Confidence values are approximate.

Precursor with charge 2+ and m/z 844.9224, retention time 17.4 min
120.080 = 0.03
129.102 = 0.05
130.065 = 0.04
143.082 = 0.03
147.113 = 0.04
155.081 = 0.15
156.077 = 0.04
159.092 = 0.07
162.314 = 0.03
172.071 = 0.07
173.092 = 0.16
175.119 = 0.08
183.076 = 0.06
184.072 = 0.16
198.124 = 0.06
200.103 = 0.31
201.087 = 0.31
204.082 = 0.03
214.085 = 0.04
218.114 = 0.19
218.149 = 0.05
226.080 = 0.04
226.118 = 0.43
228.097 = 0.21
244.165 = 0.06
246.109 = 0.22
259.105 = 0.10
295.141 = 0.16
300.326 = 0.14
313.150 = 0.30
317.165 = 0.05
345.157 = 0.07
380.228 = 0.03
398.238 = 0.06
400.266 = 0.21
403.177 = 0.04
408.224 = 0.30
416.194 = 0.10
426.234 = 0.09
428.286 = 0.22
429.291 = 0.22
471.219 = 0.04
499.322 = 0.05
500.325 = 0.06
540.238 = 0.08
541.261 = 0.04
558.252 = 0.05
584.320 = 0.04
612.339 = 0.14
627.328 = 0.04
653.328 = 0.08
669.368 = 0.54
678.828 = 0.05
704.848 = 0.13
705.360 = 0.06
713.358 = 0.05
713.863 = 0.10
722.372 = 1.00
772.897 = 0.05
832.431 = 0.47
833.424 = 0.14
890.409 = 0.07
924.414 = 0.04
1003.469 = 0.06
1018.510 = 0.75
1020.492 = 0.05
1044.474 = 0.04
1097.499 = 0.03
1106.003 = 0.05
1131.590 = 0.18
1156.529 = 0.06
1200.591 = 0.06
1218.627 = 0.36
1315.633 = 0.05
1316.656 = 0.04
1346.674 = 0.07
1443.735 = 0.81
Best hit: (+57.02)-STPQSIWYGPDRPK
Certainty: leaning
Also possible: none
Precursor neutral mass: 1687.830 Da
Matched peaks: 129.102 [y1-18] | 147.113 [y1] | 155.081 [internal GP] | 159.092 [immonium W] | 198.124 [internal PQ-28] | 218.114 [a2] | 226.118 [internal PQ] | 228.097 [b2-18] | 244.165 [y2] | 246.109 [b2] | 295.141 [internal PQS-18] | 313.150 [internal PQS] | 400.266 [y3] | 426.234 [internal PQSI] | 471.219 [b4] | 540.238 [b5-18] | 558.252 [b5] | 653.328 [b6-18] | 669.368 [y6] | 713.863 [y12-17^2+] | 722.372 [y12^2+] | 772.897 [y13^2+] | 832.431 [y7] | 1018.510 [y8] | 1131.590 [y9] | 1218.627 [y10] | 1346.674 [y11] | 1443.735 [y12]

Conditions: Taxonomy: Arabidopsis thaliana. The digest was prepared with trypsin. For these measurements the instrument was LTQ and fragmentation was done by HCD.